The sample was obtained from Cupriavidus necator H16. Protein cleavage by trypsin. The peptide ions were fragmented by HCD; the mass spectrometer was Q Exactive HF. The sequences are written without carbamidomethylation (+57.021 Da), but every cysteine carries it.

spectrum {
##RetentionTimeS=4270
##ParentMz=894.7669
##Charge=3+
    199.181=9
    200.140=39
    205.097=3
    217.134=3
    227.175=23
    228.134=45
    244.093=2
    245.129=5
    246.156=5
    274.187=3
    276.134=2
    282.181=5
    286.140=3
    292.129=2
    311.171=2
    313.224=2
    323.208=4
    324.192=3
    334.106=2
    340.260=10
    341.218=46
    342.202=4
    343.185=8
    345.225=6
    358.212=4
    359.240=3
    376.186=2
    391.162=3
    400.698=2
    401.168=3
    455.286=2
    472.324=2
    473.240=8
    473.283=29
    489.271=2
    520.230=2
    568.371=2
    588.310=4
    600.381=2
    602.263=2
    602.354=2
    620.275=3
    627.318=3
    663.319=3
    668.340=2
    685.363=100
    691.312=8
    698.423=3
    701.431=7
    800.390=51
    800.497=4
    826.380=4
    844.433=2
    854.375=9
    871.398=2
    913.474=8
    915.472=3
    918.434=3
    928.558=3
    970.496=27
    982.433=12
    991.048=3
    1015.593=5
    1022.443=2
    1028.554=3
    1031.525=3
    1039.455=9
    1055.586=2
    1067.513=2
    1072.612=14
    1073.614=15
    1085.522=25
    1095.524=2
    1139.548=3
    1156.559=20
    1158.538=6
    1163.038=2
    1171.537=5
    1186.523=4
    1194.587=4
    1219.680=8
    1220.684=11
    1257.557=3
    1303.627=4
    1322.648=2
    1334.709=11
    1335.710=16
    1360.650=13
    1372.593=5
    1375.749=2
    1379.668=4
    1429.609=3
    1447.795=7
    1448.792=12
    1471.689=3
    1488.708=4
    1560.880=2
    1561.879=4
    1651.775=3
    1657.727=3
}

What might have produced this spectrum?
NLIPFLDM(ox)AYQGFADGIDPDGAAVR
Match probability: 0.99

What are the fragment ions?
685.363 is y7; 800.390 is y8; 341.218 is b3; 228.134 is b2; 200.140 is a2; 473.283 is y5; 970.496 is y10; 1085.522 is y11; 1156.559 is y12; 1360.650 is y14; 691.312 is internal PFLDM(ox)A; 473.240 is internal PFLD; 343.185 is y7(2+); 913.474 is y9; 345.225 is y3; 245.129 is internal PF; 1171.537 is y22(2+); 1488.708 is y15; 588.310 is y6; 358.212 is internal IPF; 1379.668 is b12; 323.208 is b3-H2O; 1303.627 is y13; 1194.587 is b10; 324.192 is b3-NH3; 1651.775 is y16; 620.275 is internal PFLDM(ox); 1031.525 is b9; 205.097 is internal GF; 1471.689 is y15-NH3; 391.162 is internal GFAD; 698.423 is b6; 286.140 is internal DGI; 217.134 is internal PF-CO; 401.168 is internal DGID; 274.187 is y2; 1139.548 is y22-CH4SO(2+); 313.224 is a3; 334.106 is internal DM(ox)A; 400.698 is y8(2+); 376.186 is internal FLD; 244.093 is internal ADG; 1067.513 is y11-H2O; 292.129 is internal YQ; 1322.648 is b11; 276.134 is internal GFA; 668.340 is y7-NH3; 1163.038 is y22-NH3(2+)
Further peaks fit a co-eluting peptide: ILILDFGSQVTQLIAR (2+), giving 227.175 is b2; 246.156 is y2; 340.260 is b3; 359.240 is y3; 472.324 is y4; 568.371 is b5; 600.381 is y5; 701.431 is y6; 800.497 is y7; 928.558 is y8; 1015.593 is y9; 1072.612 is y10; 1219.680 is y11; 1334.709 is y12; 1447.795 is y13; 1560.880 is y14